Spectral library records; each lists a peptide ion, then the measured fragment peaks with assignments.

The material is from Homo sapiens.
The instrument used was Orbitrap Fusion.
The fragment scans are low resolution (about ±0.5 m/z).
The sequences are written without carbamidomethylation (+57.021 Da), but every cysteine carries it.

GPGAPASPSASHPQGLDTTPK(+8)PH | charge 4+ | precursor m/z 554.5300
157.06:122
169.11:489
181.04:143
212.10:837 b3
213.08:116
215.10:119
226.13:174 b6²⁺
234.15:429
235.12:495 y2-H2O
238.08:143
243.36:216
253.07:1000 y2
254.14:148
255.12:782 a4
256.14:417
283.05:400 b4
284.14:124
453.30:114
480.22:164
486.27:399 y4
511.24:137
539.29:159
545.41:142
559.96:211 y16³⁺
583.21:160
592.44:115
593.26:178
599.73:134 y11²⁺
600.44:119
648.29:113
688.33:144 y6
735.38:130
790.93:206 y15²⁺
839.47:354 y16²⁺
840.62:143
883.05:270 y17²⁺
918.57:194 y18²⁺
973.39:117 y9
1198.57:259 y11
1199.56:177 y11 isotope
Certainty: very high, 99%

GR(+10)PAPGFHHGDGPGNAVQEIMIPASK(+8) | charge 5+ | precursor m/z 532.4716
169.06:149
203.13:167
224.15:125 b2
239.10:131
242.11:258 y2
313.20:116 y3
392.20:126 b4
410.29:1000 y4
411.30:177 y4 isotope
451.00:149
472.29:135
473.80:197
479.53:125
483.28:165
489.08:720 b15³⁺ or b5
490.02:154
512.61:432 b16³⁺ or b10²⁺
513.30:268
523.32:251 y5
570.41:160 b11²⁺
598.91:464 b12²⁺
654.34:263 y6
656.37:152
675.96:406 b14²⁺
691.52:159
707.34:153
732.99:750 b15²⁺
733.96:214
754.32:114
754.97:121
767.52:140 y7
768.50:646 b16²⁺
769.40:259
818.02:261 y16²⁺ or b17²⁺
819.07:119
820.48:129
830.41:169 b8
831.34:168
832.36:223
833.39:148
Certainty: very high, 99%

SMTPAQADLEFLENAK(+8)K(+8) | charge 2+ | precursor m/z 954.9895
155.13:209 y1
169.08:256
185.17:200
186.08:196
187.11:256
191.09:561 a2
199.07:214
200.11:181
219.09:536 b2
297.10:644
298.11:186
320.14:221 b3
368.14:218
476.28:321 y4
483.13:294
605.34:258 y5
699.39:360
702.49:336 y12-H2O²⁺
711.47:209 y12²⁺
718.37:261 y6
795.54:1000 y14²⁺
845.76:215 y15²⁺
865.50:418 y7
994.52:406 y8
1107.56:432 y9
1108.59:195 y9 isotope
1222.58:616 y10
1223.54:265 y10 isotope
1293.61:785 y11
1294.64:519 y11 isotope
1349.64:553
1350.60:385
1351.65:252
1404.63:226 y12-NH3
1421.65:273 y12
1422.70:196 y12 isotope
1492.70:320 y13
1493.74:191 y13 isotope
1589.71:518 y14
1590.70:396 y14 isotope
Certainty: very high, 99%